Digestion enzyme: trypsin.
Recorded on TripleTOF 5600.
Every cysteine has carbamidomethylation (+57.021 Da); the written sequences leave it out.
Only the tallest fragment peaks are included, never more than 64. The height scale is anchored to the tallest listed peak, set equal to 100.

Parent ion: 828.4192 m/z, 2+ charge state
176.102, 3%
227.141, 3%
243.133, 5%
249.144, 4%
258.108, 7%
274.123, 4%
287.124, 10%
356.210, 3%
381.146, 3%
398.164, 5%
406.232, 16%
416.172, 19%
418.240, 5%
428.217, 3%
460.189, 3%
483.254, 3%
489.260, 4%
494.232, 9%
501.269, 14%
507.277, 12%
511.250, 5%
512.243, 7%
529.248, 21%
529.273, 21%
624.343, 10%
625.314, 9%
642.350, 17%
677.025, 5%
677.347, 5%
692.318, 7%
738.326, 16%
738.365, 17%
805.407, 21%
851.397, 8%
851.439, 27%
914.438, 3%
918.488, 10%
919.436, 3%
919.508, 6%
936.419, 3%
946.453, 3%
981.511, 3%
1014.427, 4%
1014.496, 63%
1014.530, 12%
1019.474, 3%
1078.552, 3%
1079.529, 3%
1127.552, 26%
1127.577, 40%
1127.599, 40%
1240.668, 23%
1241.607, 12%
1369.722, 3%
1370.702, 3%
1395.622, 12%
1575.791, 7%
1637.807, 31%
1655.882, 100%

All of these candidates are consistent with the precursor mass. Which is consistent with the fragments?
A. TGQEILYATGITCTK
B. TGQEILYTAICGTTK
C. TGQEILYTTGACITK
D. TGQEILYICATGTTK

D, i.e. TGQEILYICATGTTK. Count of matched b and y ions: 8 for A, 9 for B, 8 for C and 11 for D.

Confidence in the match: firm, 99%
Fragment matches:
mz,ion
406.232,y4
507.277,y5
851.439,y8
1014.496,y9
1127.577,y10
1240.668,y11
1369.722,y12
416.172,b4
642.350,b6
805.407,b7
918.488,b8
489.260,y5-H2O
398.164,b4-H2O
511.250,b5-H2O
512.243,b5-NH3
624.343,b6-H2O
625.314,b6-NH3
428.217,internal GQEI